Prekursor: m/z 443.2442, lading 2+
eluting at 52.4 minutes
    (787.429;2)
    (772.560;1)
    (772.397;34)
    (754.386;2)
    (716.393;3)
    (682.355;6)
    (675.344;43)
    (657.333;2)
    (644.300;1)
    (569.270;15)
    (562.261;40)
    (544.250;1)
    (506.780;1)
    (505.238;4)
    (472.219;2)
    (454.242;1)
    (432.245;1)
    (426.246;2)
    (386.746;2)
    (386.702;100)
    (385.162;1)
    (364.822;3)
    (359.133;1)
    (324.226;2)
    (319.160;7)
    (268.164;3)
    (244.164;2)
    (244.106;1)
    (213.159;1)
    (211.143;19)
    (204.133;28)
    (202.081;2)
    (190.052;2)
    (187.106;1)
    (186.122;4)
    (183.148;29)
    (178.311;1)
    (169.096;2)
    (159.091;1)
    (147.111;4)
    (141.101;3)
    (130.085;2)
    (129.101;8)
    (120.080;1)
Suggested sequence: LPLGWDGK 0.99
Modifications: none
Elemental formula: C42H64N10O11
Bond coverage: 7 of 7
Neutral mass: 884.474 Da
Order not fixed by the main ion series: none
Matched peaks:
y1 147.111
y2 204.133
y3 319.160
y4 505.238
y5 562.261
y6 675.344
y7 772.397
y7 2+ 386.702
b2 211.143
b3 324.226
b6 682.355
y1-H2O 129.101
y1-NH3 130.085
y2-H2O 186.122
y2-NH3 187.106
y5-H2O 544.250
y6-H2O 657.333
y7-H2O 754.386
a2 183.148
int GW 244.106
int PLG 268.164
int GWD 359.133
int PLGW 454.242
int LGWD 472.219
int PLGWD 569.270
imm W 159.091

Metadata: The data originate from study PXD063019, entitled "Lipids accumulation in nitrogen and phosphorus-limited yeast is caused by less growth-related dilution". The study's record names Yarrowia lipolytica and Rhodotorula toruloides. For digestion, trypsin was used. For these spectra the fragmentation method was HCD.